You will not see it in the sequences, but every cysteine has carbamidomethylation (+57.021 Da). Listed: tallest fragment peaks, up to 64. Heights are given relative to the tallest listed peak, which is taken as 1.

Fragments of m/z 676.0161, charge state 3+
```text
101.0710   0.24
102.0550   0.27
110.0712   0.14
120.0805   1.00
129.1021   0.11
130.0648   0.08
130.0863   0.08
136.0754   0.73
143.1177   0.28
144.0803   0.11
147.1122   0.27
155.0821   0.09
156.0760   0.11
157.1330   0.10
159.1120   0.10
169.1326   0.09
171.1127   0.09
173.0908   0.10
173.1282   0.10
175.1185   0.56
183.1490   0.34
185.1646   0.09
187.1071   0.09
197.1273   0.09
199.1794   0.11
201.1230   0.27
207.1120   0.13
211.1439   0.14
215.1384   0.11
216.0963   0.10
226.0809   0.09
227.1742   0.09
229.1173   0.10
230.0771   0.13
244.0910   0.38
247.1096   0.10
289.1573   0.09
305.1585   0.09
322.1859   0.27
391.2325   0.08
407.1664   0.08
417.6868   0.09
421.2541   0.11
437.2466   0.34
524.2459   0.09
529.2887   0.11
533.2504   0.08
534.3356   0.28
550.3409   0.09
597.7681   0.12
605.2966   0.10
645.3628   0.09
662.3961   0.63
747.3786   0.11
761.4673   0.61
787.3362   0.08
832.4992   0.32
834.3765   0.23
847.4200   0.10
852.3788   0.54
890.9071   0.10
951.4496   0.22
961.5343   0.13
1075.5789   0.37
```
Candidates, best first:
1. EASHVVNDVNEAVQLVFR (confidence 99%)
Formula: C88H140N26O29 | Monoisotopic mass: 2025.0280 Da | Mass error: -0.7 ppm | Source protein: Haloacid dehalogenase-like hydrolase domain-containing 5 (HDHD5, Q9BXW7) | Protein positions: 399-416 | Measured neutral mass: 2025.026 Da | Residues whose order the peaks leave open: E1-V5, V6-D8
Interpreted peaks: 101.0710 = Imm-Q; 102.0550 = a1; 110.0712 = Imm-H; 120.0805 = Imm-F; 143.1177 = internal AV-CO; 171.1127 = internal AV; 173.0908 = a2; 175.1185 = y1; 216.0963 = internal NE-CO; 226.0809 = internal NE-H2O; 230.0771 = internal ND; 244.0910 = internal NE; 305.1585 = y2-NH3; 322.1859 = y2; 407.1664 = b4-H2O; 417.6868 = b8-H2O^2; 421.2541 = y3; 524.2459 = b5; 529.2887 = y9-H2O^2; 533.2504 = b10^2; 534.3356 = y4; 597.7681 = b11^2; 605.2966 = b6-H2O; 645.3628 = y5-NH3; 662.3961 = y5; 761.4673 = y6; 832.4992 = y7; 834.3765 = b8-H2O; 852.3788 = b8; 951.4496 = b9; 961.5343 = y8; 1075.5789 = y9

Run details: The sample is from Homo sapiens. The sample: material: colorectal tissue, microdissected cells (FFPE); clinical group: cancer. The experiment used HCD for fragmentation.